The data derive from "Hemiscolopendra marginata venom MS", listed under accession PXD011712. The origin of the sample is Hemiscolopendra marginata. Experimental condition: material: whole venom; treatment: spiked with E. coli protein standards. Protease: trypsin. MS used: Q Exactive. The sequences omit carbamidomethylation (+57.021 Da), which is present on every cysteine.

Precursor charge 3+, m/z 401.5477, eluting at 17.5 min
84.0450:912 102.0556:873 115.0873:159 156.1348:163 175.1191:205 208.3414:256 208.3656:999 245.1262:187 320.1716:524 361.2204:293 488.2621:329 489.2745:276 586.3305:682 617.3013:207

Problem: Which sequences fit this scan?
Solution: RYPAEPQVSR - confident, 99%

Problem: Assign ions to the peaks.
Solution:
84.0450  imm(E-H2O)
102.0556  imm(E)
175.1191  y1
245.1262  y2-NH3
320.1716  b2
361.2204  y3
488.2621  b4
489.2745  y4
586.3305  y5
617.3013  b5

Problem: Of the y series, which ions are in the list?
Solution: y1, y3, y4 and y5.

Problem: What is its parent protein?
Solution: Cysteine-rich venom protein (A0A646QDZ8), residues 94 to 103.